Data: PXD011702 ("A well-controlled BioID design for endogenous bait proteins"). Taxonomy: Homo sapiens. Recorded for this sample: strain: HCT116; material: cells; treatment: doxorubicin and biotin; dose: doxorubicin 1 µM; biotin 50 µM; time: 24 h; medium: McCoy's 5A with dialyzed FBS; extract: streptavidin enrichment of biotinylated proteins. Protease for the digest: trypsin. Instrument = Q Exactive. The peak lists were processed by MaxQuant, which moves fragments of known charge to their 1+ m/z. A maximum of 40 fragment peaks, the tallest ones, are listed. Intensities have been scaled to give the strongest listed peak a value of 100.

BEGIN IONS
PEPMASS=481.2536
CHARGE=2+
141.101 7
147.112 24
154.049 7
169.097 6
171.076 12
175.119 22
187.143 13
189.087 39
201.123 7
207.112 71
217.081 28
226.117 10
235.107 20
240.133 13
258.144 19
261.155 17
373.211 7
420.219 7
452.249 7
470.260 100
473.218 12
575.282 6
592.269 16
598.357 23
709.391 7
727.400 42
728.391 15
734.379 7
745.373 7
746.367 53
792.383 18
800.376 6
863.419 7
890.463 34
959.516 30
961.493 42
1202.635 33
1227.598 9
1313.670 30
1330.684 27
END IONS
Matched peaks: y1 +K (147.112); y3 +PE (373.211); y4 +P (470.260); y5 +K (598.357); y6 +E (727.400); y7 +Y (890.463); b2 +AY (235.107); y2-H2O (258.144); y4-H2O (452.249); y6-H2O (709.391); a2 (207.112)
Proposed peptide: AYEKPPEK, probability 0.99
Chemical formula: C44H68N10O14 | Theoretical neutral mass: 960.4916 Da | Precursor mass error: +1.0 ppm | Share of listed intensity explained: 41% | Bonds covered: 6 of 7 | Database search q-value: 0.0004 | Protein: Interleukin enhancer-binding factor 2 (ILF2, Q12905) | Residues: 357-364 | Neutral mass: 960.493 Da | Residues whose order the peaks leave open: P6-E7